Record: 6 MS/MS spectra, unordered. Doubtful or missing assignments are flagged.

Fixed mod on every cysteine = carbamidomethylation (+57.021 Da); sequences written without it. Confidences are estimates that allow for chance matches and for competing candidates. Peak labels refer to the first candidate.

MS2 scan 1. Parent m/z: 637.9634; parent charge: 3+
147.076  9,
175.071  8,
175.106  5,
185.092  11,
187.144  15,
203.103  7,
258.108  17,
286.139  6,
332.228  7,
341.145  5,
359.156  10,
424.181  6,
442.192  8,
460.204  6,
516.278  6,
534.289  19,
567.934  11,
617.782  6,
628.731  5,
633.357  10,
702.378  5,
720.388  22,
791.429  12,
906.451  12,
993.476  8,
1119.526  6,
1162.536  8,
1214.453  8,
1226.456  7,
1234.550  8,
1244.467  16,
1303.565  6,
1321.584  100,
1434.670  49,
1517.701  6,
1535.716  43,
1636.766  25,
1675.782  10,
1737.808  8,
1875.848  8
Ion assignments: none made
Sequence: none found
Precursor neutral mass: 1910.868 Da

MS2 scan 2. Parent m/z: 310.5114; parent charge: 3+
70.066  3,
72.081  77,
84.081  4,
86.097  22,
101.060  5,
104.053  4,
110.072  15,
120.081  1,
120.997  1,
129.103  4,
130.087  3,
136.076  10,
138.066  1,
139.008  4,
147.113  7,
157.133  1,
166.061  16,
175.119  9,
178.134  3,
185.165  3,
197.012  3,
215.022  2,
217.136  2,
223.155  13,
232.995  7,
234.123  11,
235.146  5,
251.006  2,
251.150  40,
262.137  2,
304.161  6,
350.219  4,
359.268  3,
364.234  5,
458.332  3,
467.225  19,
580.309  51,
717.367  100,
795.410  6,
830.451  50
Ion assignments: 175.119 is y1 +R, 304.161 is y2 +E, 467.225 is y3 +Y, 580.309 is y4 +L, 717.367 is y5 +H, 830.451 is y6 +L, 350.219 is b3 +VLH, 185.165 is a2, 223.155 is int LH-CO, 251.150 is int LH, 364.234 is int LHL, 72.081 is imm(V), 86.097 is imm(L/I), 110.072 is imm(H), 136.076 is imm(Y)
Sequence: VLHLYER - 99%
Precursor mass error: -0.7 ppm
Precursor neutral mass: 928.512 Da
Stretches of unproven order: none

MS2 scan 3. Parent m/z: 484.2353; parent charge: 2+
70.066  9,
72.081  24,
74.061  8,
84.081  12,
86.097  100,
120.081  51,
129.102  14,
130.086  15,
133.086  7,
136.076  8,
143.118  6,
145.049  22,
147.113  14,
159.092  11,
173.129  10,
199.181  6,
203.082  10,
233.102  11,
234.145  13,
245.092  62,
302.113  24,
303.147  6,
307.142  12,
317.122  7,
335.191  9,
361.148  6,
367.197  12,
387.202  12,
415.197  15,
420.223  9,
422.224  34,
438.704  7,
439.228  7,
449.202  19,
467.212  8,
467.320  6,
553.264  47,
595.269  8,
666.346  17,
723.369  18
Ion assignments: 147.113 is y1 +K, 234.145 is y2 +S, 335.191 is y3 +T, 422.224 is y4 +S, 553.264 is y5 +M, 666.346 is y6 +L, 723.369 is y7 +G, 245.092 is b2 +FN(-17.03), 302.113 is b3 +G, 415.197 is b4 +L, 129.102 is y1-H2O, 130.086 is y1-NH3, 387.202 is a4, 74.061 is imm(T), 84.081 is imm(K-NH3), 86.097 is imm(L/I), 120.081 is imm(F)
Sequence: FN(-17.03)GLMSTSK - 75%
Precursor neutral mass: 966.456 Da

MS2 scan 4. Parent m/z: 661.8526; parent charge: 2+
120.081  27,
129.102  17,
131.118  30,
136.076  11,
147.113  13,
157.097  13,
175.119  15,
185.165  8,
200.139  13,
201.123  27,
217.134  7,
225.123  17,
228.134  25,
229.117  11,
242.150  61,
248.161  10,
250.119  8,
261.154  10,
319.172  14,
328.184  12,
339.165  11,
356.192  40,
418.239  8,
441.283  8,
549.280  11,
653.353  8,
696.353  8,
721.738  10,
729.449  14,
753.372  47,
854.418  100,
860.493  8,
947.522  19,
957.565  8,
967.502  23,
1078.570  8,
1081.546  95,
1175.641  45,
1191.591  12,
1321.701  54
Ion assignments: 175.119 is y1 +R, 319.172 is y3 +GS, 418.239 is y4 +V, 549.280 is y5 +M, 696.353 is y6 +F, 753.372 is y7 +G, 854.418 is y8 +T, 967.502 is y9 +I, 1081.546 is y10 +N, 242.150 is b2 +LQ, 356.192 is b3 +N, 1191.591 is y11-H2O, 225.123 is b2-NH3, 339.165 is b3-NH3, 129.102 is int VG-CO, 157.097 is int VG, 200.139 is int NI-CO, 228.134 is int NI, 120.081 is imm(F)
Sequence: LQNITGFMVGSR - 99%
Precursor mass error: +7.1 ppm
Precursor neutral mass: 1321.691 Da
Stretches of unproven order: L1-Q2, G10-S11

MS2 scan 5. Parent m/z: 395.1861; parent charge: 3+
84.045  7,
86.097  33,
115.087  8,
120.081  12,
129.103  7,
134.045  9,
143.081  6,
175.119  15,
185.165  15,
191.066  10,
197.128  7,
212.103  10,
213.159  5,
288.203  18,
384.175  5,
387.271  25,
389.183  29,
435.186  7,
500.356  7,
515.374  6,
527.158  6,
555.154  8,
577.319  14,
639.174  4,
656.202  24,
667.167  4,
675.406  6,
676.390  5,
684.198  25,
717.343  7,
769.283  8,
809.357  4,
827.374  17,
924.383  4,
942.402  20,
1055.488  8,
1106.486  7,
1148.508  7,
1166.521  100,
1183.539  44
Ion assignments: 175.119 is y1 +R, 288.203 is y2 +I, 387.271 is y3 +V, 500.356 is y4 +L, 827.374 is y6 +CE(+37.95), 942.402 is y7 +D, 1055.488 is y8 +L, 684.198 is b5, 809.357 is y6-H2O, 667.167 is b5-NH3, 656.202 is a5, 389.183 is p-H2O+++, 1183.539 is p, 84.045 is imm(Q-NH3), 86.097 is imm(L/I)
Sequence: QLDCELVIR plus a calcium ion in place of two protons (+37.947 Da), site not determined - 45%; QLDCEIVIR plus a calcium ion in place of two protons (+37.947 Da), site not determined - 45%
Precursor neutral mass: 1182.536 Da

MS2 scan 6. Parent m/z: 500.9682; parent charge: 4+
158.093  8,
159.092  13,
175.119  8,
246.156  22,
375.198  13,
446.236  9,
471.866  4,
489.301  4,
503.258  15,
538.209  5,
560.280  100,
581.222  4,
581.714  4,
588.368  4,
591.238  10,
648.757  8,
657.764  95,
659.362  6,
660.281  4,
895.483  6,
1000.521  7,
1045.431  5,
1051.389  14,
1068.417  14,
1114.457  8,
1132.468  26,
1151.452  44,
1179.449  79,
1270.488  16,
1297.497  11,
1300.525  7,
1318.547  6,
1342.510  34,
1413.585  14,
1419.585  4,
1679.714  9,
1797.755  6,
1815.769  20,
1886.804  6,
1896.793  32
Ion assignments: none made
Sequence: unassigned
Precursor neutral mass: 1999.844 Da

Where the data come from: Sample origin: Arabidopsis thaliana. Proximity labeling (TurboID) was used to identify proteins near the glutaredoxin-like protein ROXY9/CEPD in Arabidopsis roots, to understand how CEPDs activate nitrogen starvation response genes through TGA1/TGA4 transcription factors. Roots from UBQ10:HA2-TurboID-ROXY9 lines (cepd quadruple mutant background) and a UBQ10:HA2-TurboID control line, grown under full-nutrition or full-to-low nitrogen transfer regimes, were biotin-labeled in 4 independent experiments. Digestion of the proteins employed trypsin. Acquisition instrument: Q Exactive HF. Fragments with a clear isotope pattern were recalculated as singly charged ions.